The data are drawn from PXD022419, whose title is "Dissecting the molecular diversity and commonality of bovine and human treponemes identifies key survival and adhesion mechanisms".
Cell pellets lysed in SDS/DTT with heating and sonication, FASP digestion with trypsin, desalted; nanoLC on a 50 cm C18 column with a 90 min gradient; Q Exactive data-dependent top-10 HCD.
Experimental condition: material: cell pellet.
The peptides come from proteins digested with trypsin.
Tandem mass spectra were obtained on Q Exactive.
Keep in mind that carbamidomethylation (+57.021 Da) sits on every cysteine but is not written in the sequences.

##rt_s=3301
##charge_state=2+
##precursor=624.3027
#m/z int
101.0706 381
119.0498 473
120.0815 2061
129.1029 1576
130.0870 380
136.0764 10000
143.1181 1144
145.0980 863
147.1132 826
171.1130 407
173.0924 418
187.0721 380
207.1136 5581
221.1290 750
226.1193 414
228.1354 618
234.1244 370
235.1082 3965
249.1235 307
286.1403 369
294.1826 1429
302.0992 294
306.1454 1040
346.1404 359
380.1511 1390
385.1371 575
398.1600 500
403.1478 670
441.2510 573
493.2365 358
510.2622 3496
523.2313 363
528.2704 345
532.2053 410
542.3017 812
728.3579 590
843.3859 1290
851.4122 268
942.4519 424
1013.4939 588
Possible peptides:
- YAAVDADTFFK 0.99
Modified residues: none | Chemical formula: C59H82N12O18 | Calculated monoisotopic mass: 1246.5870 Da | Mass error: +3.1 ppm | Explained intensity: 75% | Backbone bonds with an ion: 8 of 10 | Measured neutral mass: 1246.591 Da | Order taken from the database: Y1-A2, A6-D7
Identified fragments: 120.0815 [Imm-F] | 129.1029 [y1-H2O] | 130.0870 [y1-NH3] | 136.0764 [Imm-Y] | 143.1181 [internal AV-CO] | 147.1132 [y1] | 171.1130 [internal AV] | 187.0721 [internal DA] | 207.1136 [a2] | 221.1290 [internal TF-CO] | 235.1082 [b2] | 249.1235 [internal TF] | 286.1403 [internal AVD] | 294.1826 [y2] | 302.0992 [internal DAD] | 306.1454 [b3] | 403.1478 [internal DADT] | 441.2510 [y3] | 542.3017 [y4] | 728.3579 [y6] | 843.3859 [y7] | 942.4519 [y8] | 1013.4939 [y9]